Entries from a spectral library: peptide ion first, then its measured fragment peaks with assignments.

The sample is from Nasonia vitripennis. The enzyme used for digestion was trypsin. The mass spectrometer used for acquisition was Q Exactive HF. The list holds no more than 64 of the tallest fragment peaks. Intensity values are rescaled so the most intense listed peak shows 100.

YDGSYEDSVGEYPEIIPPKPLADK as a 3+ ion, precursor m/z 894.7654
{185.165, 3}
{199.108, 3} (internal-PE-CO)
{213.160, 2}
{227.102, 12} (internal-PE)
{233.093, 3}
{251.103, 6} (a2)
{279.098, 9} (b2)
{293.113, 4} (internal-YE)
{323.208, 6} (internal-PPK)
{336.118, 5} (b3)
{340.187, 10} (internal-PEI)
{350.134, 2} (internal-GEY)
{378.129, 3}
{390.168, 3} (internal-EYP)
{395.154, 3} (a4)
{405.141, 6} (b4-H2O)
{423.152, 4} (b4)
{425.274, 2}
{433.260, 17} (y8²⁺)
{453.271, 5} (internal-PEII)
{534.179, 2}
{543.314, 12} (y5)
{552.194, 3}
{558.217, 3}
{604.386, 3} (internal-PPKPLA)
{659.392, 9} (y12²⁺)
{689.308, 3}
{719.414, 7}
{737.420, 4}
{740.928, 5} (y13²⁺)
{768.461, 9} (y7)
{775.399, 2}
{802.397, 4}
{822.920, 3}
{830.281, 2} (b7)
{833.955, 7} (y15²⁺)
{847.511, 4} (y8-H2O)
{865.514, 100} (y8)
{883.986, 2}
{886.450, 2}
{886.946, 5}
{927.009, 3} (y17²⁺)
{978.600, 15} (y9)
{984.528, 4} (y18²⁺)
{998.362, 2} (b9-H2O)
{1016.367, 2}
{1049.041, 3} (y19²⁺)
{1049.546, 5} (y19²⁺+i)
{1091.713, 3}
{1130.550, 3}
{1131.545, 3}
{1184.423, 2} (b11-H2O)
{1202.417, 5}
{1203.102, 2}
{1203.459, 3}
{1220.747, 3}
{1317.779, 23} (y12)
{1347.502, 3} (b12-H2O)
{1365.504, 5} (b12)
{1480.840, 4} (y13)
{1497.717, 3}
{1591.616, 3} (b14)
{1592.598, 3}
{1666.913, 3} (y15)
Confidence in the match: confident

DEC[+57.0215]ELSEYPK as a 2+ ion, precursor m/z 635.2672
{88.040, 9} (a1)
{102.055, 19} (imm. E)
{110.071, 43}
{120.081, 27}
{129.065, 8}
{129.102, 84} (y1-H2O)
{130.086, 29} (y1-NH3)
{133.043, 72} (imm. C(cam))
{136.075, 53} (imm. Y)
{141.102, 9}
{147.113, 64} (y1)
{155.081, 6}
{169.061, 8}
{169.097, 28}
{175.071, 8}
{175.119, 28}
{181.060, 26}
{185.164, 26}
{186.087, 10}
{199.070, 26}
{201.123, 10} (internal-LS)
{213.159, 16}
{215.738, 9}
{217.081, 68} (a2)
{225.098, 6}
{226.156, 15} (y2-H2O)
{244.165, 100} (y2)
{245.077, 45} (b2)
{260.197, 10}
{274.155, 17}
{290.080, 42} (internal-EC[+57.0215])
{312.177, 27}
{314.095, 15}
{338.181, 7}
{405.105, 28} (b3)
{407.228, 35} (y3)
{443.140, 8}
{488.282, 23}
{513.236, 7} (y8²⁺)
{524.257, 25}
{534.149, 9} (b4)
{535.296, 26}
{536.273, 8} (y4)
{570.238, 7}
{578.811, 17}
{586.239, 19}
{587.348, 18}
{623.303, 68} (y5)
{698.350, 18}
{720.330, 10}
{736.389, 62} (y6)
{757.371, 17}
{819.403, 10}
{844.450, 9}
{845.443, 20}
{847.415, 7} (y7-H2O)
{865.425, 40} (y7)
{931.474, 9}
{932.513, 10}
{1002.510, 19}
{1003.533, 6}
{1010.496, 6}
{1025.463, 43} (y8)
{1026.452, 17}
Confidence in the match: confident

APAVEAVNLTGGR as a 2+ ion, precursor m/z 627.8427
{101.071, 13}
{102.055, 11} (imm. E)
{110.071, 16}
{115.087, 8}
{120.081, 39}
{129.102, 67}
{130.086, 13}
{136.075, 32}
{141.102, 54} (a2)
{143.118, 11} (internal-AV-CO)
{147.113, 31}
{166.053, 19}
{169.097, 88} (b2)
{169.133, 39}
{171.113, 10} (internal-AV)
{175.119, 22} (y1)
{186.124, 7}
{187.107, 23}
{197.128, 73} (internal-LT-H2O)
{199.180, 32}
{201.122, 8}
{215.102, 13}
{215.138, 7} (internal-LT)
{226.118, 39}
{227.175, 10}
{228.135, 14} (internal-NL)
{231.112, 10}
{240.134, 73} (b3)
{244.165, 7}
{248.138, 12}
{268.165, 26} (internal-PAV)
{289.159, 10} (y3)
{296.196, 19}
{300.156, 7} (internal-AVE)
{311.207, 38} (a4)
{328.185, 8}
{339.202, 25} (b4)
{390.210, 15} (y4)
{397.208, 14} (internal-PAVE)
{432.261, 10}
{444.281, 8}
{468.244, 20} (b5)
{472.277, 25}
{479.256, 22}
{503.294, 12} (y5)
{539.277, 8} (b6)
{586.283, 7}
{592.324, 23} (y12²⁺)
{617.336, 36} (y6)
{618.805, 7}
{652.327, 7}
{716.403, 36} (y7)
{732.393, 42}
{787.441, 57} (y8)
{803.404, 9}
{822.392, 22}
{898.476, 18} (y9-H2O)
{916.484, 100} (y9)
{957.501, 37}
{978.498, 12}
{1015.551, 39} (y10)
{1028.537, 16}
{1057.580, 7}
{1086.590, 39} (y11)
Confidence in the match: confident